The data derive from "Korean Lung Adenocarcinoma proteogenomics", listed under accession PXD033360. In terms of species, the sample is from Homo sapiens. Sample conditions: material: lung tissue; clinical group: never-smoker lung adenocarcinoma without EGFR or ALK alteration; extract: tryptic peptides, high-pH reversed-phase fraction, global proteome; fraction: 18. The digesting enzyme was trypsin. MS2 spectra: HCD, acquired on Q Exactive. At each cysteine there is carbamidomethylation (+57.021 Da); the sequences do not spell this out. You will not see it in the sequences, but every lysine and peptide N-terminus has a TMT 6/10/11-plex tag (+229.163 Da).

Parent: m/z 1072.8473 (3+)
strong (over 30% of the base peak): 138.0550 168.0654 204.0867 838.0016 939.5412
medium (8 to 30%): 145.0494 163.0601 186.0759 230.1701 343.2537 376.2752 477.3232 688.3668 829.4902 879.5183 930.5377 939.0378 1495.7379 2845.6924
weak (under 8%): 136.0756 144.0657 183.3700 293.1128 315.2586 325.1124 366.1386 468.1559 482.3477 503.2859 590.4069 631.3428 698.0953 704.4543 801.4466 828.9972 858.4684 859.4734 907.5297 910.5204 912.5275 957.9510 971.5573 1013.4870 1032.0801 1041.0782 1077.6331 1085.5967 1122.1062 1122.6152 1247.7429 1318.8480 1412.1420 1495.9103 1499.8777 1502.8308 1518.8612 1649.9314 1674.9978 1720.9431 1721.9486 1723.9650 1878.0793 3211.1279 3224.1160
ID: LCQGLGLN(+1540.53)LTK via the M+1 peak, 0.90
PTMs: an N-glycan of composition HexNAc2Hex7 on N8
Calculated mass: 3214.5189 Da
Matched intensity: 73%
Cleavages seen: 10 of 10
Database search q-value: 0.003
Protein match: L-amino-acid oxidase (IL4I1, Q96RQ9)
Position in protein: 127-137
Species: Homo sapiens
Precursor neutral mass: 3215.520 Da (M+1 peak)
Order taken from the database: none
Annotated peaks: 939.5412 is Y1++, 204.0867 is HexNAc oxonium, 138.0550 is HexNAc fragment oxonium, 838.0016 is Y0++, 168.0654 is HexNAc-2H2O oxonium, 230.1701 is intact tag, 186.0759 is HexNAc-H2O oxonium, 376.2752 is y1+, 477.3232 is y2+, 343.2537 is b1+, 688.3668 is b4+, 366.1386 is HexHexNAc oxonium, 590.4069 is y3+, 1041.0782 is Y2++, 801.4466 is b5+, 859.4734 is b6+ isotope, 1674.9978 is Y0+, 1085.5967 is b8+, 1878.0793 is Y1+, 858.4684 is b6+, 315.2586 is a1+, 971.5573 is b7+, 1122.6152 is Y3++ isotope, 503.2859 is b2+, 144.0657 is HexNAc fragment oxonium, 1122.1062 is Y3++, 631.3428 is b3+, 704.4543 is y4+